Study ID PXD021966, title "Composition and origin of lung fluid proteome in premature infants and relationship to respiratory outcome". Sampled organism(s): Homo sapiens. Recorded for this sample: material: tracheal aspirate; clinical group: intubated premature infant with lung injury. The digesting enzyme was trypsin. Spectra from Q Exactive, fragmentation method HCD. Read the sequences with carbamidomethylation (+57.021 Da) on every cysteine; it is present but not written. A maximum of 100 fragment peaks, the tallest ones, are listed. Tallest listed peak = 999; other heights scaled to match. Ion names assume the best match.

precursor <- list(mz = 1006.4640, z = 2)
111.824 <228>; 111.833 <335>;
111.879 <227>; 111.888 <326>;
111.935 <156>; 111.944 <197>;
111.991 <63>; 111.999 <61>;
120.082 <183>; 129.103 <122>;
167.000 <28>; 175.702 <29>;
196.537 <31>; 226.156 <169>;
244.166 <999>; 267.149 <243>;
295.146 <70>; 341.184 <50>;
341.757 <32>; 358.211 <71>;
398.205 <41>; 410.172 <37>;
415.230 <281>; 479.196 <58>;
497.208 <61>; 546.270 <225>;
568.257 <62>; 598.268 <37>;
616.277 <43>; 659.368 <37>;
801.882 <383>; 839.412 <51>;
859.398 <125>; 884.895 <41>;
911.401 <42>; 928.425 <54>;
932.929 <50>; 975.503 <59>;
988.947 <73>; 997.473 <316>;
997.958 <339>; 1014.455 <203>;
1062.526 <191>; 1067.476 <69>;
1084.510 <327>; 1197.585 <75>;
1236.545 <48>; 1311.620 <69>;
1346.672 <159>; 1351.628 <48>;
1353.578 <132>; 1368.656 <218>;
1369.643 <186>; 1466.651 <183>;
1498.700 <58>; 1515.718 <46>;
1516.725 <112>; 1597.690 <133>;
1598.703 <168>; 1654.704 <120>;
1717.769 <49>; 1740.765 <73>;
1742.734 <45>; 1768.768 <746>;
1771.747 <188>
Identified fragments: none made
Top candidate: unknown
Measured neutral mass: 2010.913 Da